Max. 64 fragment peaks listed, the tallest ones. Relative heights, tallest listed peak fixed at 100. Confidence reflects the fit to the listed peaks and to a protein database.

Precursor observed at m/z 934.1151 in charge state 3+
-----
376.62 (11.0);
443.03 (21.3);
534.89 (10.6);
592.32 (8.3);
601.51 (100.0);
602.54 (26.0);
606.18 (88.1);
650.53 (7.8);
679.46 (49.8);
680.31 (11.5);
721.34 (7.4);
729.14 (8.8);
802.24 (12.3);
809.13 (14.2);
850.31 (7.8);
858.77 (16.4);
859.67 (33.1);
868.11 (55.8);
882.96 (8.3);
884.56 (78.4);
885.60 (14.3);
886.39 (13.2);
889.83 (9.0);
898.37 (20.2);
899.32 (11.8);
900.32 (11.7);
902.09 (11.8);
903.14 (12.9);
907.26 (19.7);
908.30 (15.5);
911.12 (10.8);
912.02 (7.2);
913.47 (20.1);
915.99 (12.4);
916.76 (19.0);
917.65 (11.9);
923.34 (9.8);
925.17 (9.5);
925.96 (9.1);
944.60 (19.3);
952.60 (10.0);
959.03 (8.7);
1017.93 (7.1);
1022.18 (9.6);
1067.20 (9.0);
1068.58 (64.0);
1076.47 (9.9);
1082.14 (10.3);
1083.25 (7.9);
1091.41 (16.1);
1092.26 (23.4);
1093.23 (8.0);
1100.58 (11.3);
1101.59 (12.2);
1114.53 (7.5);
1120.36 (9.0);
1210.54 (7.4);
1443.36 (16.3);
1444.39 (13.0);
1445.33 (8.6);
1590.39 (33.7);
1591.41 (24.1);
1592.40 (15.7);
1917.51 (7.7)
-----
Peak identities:
  601.51 y3
  884.56 y6
  443.03 y6++
  1210.54 y9
  606.18 y9++
  679.46 y10++
  729.14 y11++
  809.13 y12++
  859.67 y13++
  923.34 y14++
  1067.20 y17++
  898.37 b7
  1590.39 b13
  959.03 b16++
  1100.58 b19++
  850.31 y13-H2O++
  1091.41 b19-H2O++
  602.54 y3 isotope
  885.60 y6 isotope
  899.32 b7 isotope
  1591.41 b13 isotope
Peptide matches:
  VYC[Carbamidomethyl]NMETGQTC[Carbamidomethyl]VFPTQPSVPQK[TMT6plex], probability 0.99
Modifications: carbamidomethylation on C3, carbamidomethylation on C11 and a TMT 6/10/11-plex tag on K22
Monoisotopic mass: 2799.3233 Da
Matched intensity: 50%
Bond coverage: 10 of 21
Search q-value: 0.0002
From protein: Collagen alpha-1(I) chain (Col1a1, P11087)
Organism: Mus musculus

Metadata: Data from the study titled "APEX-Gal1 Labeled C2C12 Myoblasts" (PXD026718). Derived from Mus musculus. Conditions of this sample: strain: C2C12; material: myoblast cells; treatment: APEX-galectin-1 proximity labeling; extract: streptavidin enrichment of biotinylated proteins. Digestion: trypsin. Fragmentation by CID; spectra measured on Orbitrap Fusion. MS2 resolution: low (0.5 m/z tolerance).